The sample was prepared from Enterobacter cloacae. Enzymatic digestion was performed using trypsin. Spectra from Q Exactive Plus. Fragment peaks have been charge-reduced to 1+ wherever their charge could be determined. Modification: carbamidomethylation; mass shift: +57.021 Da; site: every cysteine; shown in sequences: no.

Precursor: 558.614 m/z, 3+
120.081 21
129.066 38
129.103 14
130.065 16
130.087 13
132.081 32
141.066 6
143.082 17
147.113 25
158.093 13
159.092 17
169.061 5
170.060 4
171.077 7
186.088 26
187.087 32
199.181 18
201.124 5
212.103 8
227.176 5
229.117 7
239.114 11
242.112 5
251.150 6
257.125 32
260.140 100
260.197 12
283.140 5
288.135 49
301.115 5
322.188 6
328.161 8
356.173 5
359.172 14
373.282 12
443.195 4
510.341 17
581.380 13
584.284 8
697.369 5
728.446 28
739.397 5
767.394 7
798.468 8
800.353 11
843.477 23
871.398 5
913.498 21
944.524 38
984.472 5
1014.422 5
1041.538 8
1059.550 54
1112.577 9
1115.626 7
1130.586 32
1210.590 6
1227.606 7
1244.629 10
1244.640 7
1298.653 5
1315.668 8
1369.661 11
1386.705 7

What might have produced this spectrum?
TWAANADTDFAHLIK
Certainty: confident

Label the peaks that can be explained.
147.11 -> y1 +K; 260.20 -> y2 +I; 373.28 -> y3 +L; 510.34 -> y4 +H; 581.38 -> y5 +A; 728.45 -> y6 +F; 843.48 -> y7 +D; 944.52 -> y8 +T; 1059.55 -> y9 +D; 1130.59 -> y10 +A; 1244.63 -> y11 +N; 1315.67 -> y12 +A; 1386.71 -> y13 +A; 288.14 -> b2 +TW; 359.17 -> b3 +A; 129.10 -> y1-H2O; 130.09 -> y1-NH3; 1041.54 -> y9-H2O; 1112.58 -> y10-H2O; 1227.61 -> y11-NH3; 260.14 -> a2; 143.08 -> AA internal; 158.09 -> AN-CO internal; 186.09 -> AN internal; 199.18 -> LI-CO internal; 227.18 -> LI internal; 251.15 -> HL internal; 257.13 -> AAN internal; 301.12 -> NAD internal; 322.19 -> AHL internal; 328.16 -> AANA internal; 356.17 -> FAH internal; 120.08 -> imm. F; 159.09 -> imm. W

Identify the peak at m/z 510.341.
m/z 510.341 is assigned as y4, that is, the last 4 residues (HLIK), charge 1+.

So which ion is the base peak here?
The peak at m/z 260.140 is the ion a2, which here means the first 2 residues (TW), charge 1+, minus CO.

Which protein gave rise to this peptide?
Xaa-Pro dipeptidase (pepQ, A0AAW6NPZ9), residues 261 to 275.

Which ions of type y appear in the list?
y1, y2, y3, y4, y5, y6, y7, y8, y9, y10, y11, y12 and y13.